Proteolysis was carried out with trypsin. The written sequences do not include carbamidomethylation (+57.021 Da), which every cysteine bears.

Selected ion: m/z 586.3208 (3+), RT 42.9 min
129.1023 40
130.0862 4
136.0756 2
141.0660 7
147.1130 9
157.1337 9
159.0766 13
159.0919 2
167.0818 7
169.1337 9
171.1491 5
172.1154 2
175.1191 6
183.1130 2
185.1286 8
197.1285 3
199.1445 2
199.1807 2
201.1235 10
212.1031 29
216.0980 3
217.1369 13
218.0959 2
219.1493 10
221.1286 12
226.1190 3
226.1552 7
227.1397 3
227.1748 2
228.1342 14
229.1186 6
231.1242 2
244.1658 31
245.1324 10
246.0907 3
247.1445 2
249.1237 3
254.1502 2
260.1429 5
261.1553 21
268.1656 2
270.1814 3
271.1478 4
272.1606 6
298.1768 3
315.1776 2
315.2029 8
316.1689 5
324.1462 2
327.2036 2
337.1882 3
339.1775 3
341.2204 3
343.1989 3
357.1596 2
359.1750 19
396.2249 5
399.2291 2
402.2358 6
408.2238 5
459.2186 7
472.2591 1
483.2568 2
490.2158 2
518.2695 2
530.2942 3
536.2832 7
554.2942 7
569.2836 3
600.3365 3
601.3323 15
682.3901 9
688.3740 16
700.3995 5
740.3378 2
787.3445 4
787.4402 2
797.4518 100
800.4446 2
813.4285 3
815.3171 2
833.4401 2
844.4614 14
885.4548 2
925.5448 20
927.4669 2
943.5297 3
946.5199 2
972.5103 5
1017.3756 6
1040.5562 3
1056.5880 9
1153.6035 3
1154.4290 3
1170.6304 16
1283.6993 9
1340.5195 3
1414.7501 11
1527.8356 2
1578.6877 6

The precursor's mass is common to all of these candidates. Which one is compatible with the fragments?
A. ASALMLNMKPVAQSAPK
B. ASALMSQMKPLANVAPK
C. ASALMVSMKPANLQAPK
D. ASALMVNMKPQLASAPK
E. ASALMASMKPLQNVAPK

ASALMLNMKPVAQSAPK, listed as A.

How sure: 99%
Marked peaks:
* 147.1130 = y1
* 244.1658 = y2
* 315.2029 = y3
* 402.2358 = y4
* 530.2942 = y5
* 601.3323 = y6
* 700.3995 = y7
* 797.4518 = y8
* 399.2291 = y8++
* 925.5448 = y9
* 1056.5880 = y10
* 1170.6304 = y11
* 1414.7501 = y13
* 1527.8356 = y14
* 159.0766 = b2
* 343.1989 = b4
* 129.1023 = y1-H2O
* 130.0862 = y1-NH3
* 226.1552 = y2-H2O
* 227.1397 = y2-NH3
* 298.1768 = y3-NH3
* 682.3901 = y7-H2O
* 1153.6035 = y11-NH3
* 141.0660 = b2-H2O
* 212.1031 = b3-H2O
* 157.1337 = internal AL-CO
* 169.1337 = internal PV-CO
* 185.1286 = internal AL
* 197.1285 = internal PV
* 216.0980 = internal QS
* 217.1369 = internal LM-CO
* 218.0959 = internal NM-CO
* 228.1342 = internal LN
* 245.1324 = internal LM
* 246.0907 = internal NM
* 254.1502 = internal SAL-H2O
* 260.1429 = internal MK
* 268.1656 = internal PVA
* 272.1606 = internal SAL
* 316.1689 = internal ALM
* 359.1750 = internal MLN
* 396.2249 = internal PVAQ
* 472.2591 = internal LMLN
* 483.2568 = internal PVAQS
* 490.2158 = internal MLNM
* 554.2942 = internal PVAQSA